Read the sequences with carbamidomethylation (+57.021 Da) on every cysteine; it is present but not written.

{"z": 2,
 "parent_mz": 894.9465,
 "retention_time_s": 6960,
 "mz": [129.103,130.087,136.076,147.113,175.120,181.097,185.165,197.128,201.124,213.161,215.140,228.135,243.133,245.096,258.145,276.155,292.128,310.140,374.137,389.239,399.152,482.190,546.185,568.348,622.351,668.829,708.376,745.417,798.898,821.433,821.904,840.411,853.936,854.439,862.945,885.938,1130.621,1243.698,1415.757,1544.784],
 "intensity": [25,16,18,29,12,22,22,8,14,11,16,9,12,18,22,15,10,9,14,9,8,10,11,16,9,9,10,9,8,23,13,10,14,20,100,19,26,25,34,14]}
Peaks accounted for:
129.103  y1-H2O
130.087  y1-NH3
147.113  y1
181.097  b2-CH4SO
197.128  internal-TI-H2O
215.140  internal-TI
243.133  internal-LE
245.096  b2
258.145  y2-H2O
276.155  y2
310.140  b3-CH4SO
374.137  b3
389.239  y3
399.152  internal-PEGD
482.190  b5-CH4SO
546.185  b5
622.351  y11^2+
708.376  y13^2+
745.417  y6
821.433  y15^2+
821.904  b15^2+
862.945  precursor-CH4SO^2+
885.938  precursor-H2O^2+
1130.621  y10
1243.698  y11
1415.757  y13
1544.784  y14
Peptide call: M[Oxidation]PEGDLGNTIREALEK - 0.99
Modifications: oxidation on M1
Formula: C74H125N21O28S
Observed mass: 1787.878 Da
Order taken from the database: G4-D5, G7-I10, R11-A13

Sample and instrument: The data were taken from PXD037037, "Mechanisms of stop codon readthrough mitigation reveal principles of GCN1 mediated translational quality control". The study covers Caenorhabditis elegans and Homo sapiens. The digest was prepared with trypsin. Instrument and fragmentation method: Q Exactive HF, HCD.